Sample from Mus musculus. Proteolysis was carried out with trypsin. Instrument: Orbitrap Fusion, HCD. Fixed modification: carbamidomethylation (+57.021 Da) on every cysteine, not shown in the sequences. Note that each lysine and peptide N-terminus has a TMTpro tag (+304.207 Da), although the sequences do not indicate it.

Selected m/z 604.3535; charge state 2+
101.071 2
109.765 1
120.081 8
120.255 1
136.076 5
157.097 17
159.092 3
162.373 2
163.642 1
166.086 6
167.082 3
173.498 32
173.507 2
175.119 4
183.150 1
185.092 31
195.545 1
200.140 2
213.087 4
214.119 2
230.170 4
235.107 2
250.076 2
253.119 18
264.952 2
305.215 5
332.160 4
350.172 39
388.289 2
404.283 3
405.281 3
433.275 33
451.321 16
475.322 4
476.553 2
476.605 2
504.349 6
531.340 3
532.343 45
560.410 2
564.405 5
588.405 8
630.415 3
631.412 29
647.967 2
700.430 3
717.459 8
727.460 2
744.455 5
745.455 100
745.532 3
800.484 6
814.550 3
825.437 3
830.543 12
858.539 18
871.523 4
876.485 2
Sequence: QVVNIPSF, probability 0.99
Mods: only the fixed ones | Monoisotopic mass: 1206.6933 Da | Backbone bonds with an ion: 7 of 7 | Precursor neutral mass: 1206.692 Da | Cleavage: one end was not made by the enzyme
Fragment ions:
101.071: imm Q
120.081: imm F
157.097: int PS-CO
166.086: y1
167.082: int PS-H2O
185.092: int PS
214.119: int VN
235.107: y2-H2O
253.119: y2
305.215: tag ion
332.160: y3-H2O
350.172: y3
405.281: a1
433.275: b1
504.349: a2
532.343: b2
631.412: b3
717.459: a4
745.455: b4
830.543: a5
858.539: b5